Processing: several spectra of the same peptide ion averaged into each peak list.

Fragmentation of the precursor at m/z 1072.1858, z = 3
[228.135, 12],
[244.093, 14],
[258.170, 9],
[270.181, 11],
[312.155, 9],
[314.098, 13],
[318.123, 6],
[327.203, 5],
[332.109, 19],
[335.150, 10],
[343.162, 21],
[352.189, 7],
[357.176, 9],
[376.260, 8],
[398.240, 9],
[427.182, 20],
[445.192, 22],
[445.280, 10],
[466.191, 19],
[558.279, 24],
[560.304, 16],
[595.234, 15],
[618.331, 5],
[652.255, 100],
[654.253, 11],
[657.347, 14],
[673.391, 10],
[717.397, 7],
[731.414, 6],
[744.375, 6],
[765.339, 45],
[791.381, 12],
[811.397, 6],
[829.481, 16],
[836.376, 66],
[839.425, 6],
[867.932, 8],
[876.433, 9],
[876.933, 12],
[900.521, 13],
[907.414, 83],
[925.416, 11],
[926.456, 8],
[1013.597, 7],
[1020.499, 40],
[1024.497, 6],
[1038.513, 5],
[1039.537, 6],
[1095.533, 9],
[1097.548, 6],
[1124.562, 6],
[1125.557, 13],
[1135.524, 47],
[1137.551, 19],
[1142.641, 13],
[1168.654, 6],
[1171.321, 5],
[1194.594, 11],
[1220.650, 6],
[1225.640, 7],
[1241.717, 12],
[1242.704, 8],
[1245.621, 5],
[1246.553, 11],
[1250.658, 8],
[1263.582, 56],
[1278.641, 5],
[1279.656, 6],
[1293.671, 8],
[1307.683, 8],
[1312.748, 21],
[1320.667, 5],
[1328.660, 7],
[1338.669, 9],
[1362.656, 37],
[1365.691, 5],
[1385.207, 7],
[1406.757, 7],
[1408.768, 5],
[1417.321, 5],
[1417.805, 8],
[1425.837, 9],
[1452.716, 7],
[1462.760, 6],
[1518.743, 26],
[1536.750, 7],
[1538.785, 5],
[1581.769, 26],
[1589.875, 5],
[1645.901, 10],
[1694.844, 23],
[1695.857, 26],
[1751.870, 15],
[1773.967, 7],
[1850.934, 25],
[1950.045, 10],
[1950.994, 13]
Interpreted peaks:
- 335.150: y2 +C[Carbamidomethyl]R
- 466.191: y3 +M
- 595.234: y4 +E
- 652.255: y5 +G
- 765.339: y6 +I
- 836.376: y7 +A
- 907.414: y8 +A
- 1020.499: y9 +I
- 1135.524: y10 +D
- 1263.582: y11 +Q
- 1362.656: y12 +V
- 1518.743: y14 +GV
- 332.109: b3 +DDT
- 445.192: b4 +I
- 558.279: b5 +L
- 657.347: b6 +V
- 744.375: b7 +S
- 1125.557: b10 +IMH
- 318.123: y2-NH3
- 1246.553: y11-NH3
- 314.098: b3-H2O
- 427.182: b4-H2O
- 228.135: int(VQ)
- 244.093: int(QD)
- 270.181: int(IGV)
- 327.203: int(VVQ)
- 343.162: int(VQD)
- 357.176: int(QDI)
Sequence: DDTILVSIMHVN[Deamidated]N[Deamidated]EIGVVQDIAAIGEMC[Carbamidomethyl]R - very high, 99%
PTMs: deamidation on N12, deamidation on N13 and carbamidomethylation on C28 | Formula: C135H224N36O48S3 | Calculated monoisotopic mass: 3213.5356 Da

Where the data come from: Source species: Escherichia coli. The spectra were recorded with HCD fragmentation.